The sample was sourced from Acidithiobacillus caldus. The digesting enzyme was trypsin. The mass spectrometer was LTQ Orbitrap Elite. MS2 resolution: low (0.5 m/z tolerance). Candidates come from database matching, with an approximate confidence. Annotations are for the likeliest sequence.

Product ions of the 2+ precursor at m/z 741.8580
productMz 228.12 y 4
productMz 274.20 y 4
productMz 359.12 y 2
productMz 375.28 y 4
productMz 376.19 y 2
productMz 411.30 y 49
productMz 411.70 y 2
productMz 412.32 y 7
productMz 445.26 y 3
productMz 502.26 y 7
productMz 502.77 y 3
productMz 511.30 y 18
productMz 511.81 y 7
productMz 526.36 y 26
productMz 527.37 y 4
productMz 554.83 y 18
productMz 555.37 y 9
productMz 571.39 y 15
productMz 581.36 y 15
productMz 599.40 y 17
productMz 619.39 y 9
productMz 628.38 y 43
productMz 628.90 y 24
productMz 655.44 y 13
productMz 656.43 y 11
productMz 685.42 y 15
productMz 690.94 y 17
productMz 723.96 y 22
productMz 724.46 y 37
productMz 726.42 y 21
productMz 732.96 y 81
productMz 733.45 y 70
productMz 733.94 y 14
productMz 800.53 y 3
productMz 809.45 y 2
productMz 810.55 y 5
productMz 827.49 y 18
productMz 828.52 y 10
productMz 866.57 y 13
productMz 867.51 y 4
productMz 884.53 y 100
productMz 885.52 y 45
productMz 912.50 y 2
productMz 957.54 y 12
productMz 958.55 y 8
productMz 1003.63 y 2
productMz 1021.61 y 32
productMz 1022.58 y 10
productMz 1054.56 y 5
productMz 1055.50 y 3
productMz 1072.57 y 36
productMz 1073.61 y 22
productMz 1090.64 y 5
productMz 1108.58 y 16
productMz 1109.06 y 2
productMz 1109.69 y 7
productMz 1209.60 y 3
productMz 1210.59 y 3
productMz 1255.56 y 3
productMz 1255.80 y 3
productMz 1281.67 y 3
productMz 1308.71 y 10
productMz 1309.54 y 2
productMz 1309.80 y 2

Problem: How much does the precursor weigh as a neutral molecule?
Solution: 1481.701 Da, which is the difference m/z − 1.00728 multiplied by 2.

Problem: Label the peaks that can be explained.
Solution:
228.12	b2
274.20	y2
375.28	b3
411.30	y3
445.26	b4-NH3
511.30	y9^2
526.36	y4
527.37	y4+i
554.83	y10^2
571.39	a5
581.36	b5-H2O
599.40	b5
619.39	y11-H2O^2
628.38	y11^2
655.44	y5
656.43	b6
685.42	y12^2
726.42	y6
732.96	p-H2O^2
800.53	a8
809.45	y7-H2O
827.49	y7
828.52	b8
866.57	y8-H2O
884.53	y8
885.52	y8+i
957.54	b9
958.55	b9+i
1003.63	y9-H2O
1021.61	y9
1022.58	y9+i
1054.56	b10-H2O
1072.57	b10
1073.61	b10+i
1090.64	y10-H2O
1108.58	y10
1209.60	b11
1210.59	b11+i
1255.56	y11
1308.71	b12
1309.54	b12+i

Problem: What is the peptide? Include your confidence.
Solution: LNFSHGTAEDHVR
Probability: 0.99
Not ruled out: none

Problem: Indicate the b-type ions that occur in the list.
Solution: b2, b3, b5, b6, b8, b9, b10, b11 and b12.

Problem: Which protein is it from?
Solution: Pyruvate kinase (BAE27_14755, A0A1E7YJ32), residues 34 to 46.